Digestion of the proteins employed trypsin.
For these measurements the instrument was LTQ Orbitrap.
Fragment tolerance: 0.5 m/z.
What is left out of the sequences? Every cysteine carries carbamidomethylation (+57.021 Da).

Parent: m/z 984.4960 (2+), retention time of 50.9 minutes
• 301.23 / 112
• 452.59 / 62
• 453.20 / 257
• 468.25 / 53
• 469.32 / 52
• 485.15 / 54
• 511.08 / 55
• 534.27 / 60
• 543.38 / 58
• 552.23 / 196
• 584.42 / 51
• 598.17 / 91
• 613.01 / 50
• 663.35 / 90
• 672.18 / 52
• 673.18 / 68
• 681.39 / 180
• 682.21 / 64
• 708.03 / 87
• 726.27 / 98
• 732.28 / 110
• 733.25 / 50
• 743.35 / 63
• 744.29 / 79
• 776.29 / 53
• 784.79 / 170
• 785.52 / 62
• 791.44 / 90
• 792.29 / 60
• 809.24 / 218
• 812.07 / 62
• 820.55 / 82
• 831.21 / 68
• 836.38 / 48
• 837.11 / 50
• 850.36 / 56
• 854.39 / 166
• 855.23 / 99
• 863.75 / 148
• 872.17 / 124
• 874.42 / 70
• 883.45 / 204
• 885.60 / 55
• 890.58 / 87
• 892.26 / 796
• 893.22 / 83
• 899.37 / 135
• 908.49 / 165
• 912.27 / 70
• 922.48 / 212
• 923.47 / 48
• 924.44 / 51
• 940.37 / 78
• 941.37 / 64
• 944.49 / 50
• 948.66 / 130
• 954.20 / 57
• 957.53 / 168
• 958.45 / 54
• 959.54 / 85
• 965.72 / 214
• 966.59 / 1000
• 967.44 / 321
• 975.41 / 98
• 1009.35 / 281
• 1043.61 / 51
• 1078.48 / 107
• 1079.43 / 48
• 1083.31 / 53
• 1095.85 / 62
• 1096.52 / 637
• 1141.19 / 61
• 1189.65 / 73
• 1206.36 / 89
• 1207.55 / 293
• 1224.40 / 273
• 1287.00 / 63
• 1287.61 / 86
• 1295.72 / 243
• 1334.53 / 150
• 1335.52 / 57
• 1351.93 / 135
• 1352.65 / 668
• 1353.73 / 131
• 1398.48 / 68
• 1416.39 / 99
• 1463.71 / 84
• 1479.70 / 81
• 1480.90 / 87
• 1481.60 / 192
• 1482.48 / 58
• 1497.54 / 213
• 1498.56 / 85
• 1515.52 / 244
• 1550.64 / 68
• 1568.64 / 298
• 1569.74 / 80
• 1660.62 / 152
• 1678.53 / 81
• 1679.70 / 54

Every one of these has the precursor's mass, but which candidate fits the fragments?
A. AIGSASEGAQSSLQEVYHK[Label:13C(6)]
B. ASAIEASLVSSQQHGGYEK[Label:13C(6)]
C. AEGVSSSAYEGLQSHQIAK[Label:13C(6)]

Candidate A, AIGSASEGAQSSLQEVYHK[Label:13C(6)]. Matched ions (b and y): 27 for A, 5 for B and 2 for C.

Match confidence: high
Assignments: y3+ +YHK[Label:13C(6)] at 453.20 | y4+ +V at 552.23 | y5+ +E at 681.39 | y6+ +Q at 809.24 | y7+ +L at 922.48 | y8+ +S at 1009.35 | y9+ +S at 1096.52 | y10+ +Q at 1224.40 | y10++ at 613.01 | y11+ +A at 1295.72 | y12+ +G at 1352.65 | y13+ +E at 1481.60 | y14+ +S at 1568.64 | y14++ at 784.79 | y15++ +A at 820.55 | y16++ +S at 863.75 | y17++ +G at 892.26 | b8+ at 673.18 | b9+ +A at 744.29 | b10+ +Q at 872.17 | b11+ +S at 959.54 | b14+ +SLQ at 1287.61 | b15+ +E at 1416.39 | b16+ +V at 1515.52 | b17+ +Y at 1678.53 | b18++ +H at 908.49 | y4-H2O+ at 534.27 | y5-H2O+ at 663.35 | y9-H2O+ at 1078.48 | y10-NH3+ at 1207.55 | y12-H2O+ at 1334.53 | y13-H2O+ at 1463.71 | y14-H2O+ at 1550.64 | b7-H2O+ at 598.17 | b9-H2O+ at 726.27 | b10-H2O+ at 854.39 | b15-H2O+ at 1398.48 | b16-H2O+ at 1497.54 | b17-H2O+ at 1660.62 | a4+ at 301.23 | precursor-H2O++ at 975.41 | y5+ M+1 at 682.21 | b10-H2O+ M+1 at 855.23 | y7+ M+1 at 923.47 | y12+ M+1 at 1353.73 | y13+ M+1 at 1482.48 | b16-H2O+ M+1 at 1498.56 | y14+ M+1 at 1569.74 | b17+ M+1 at 1679.70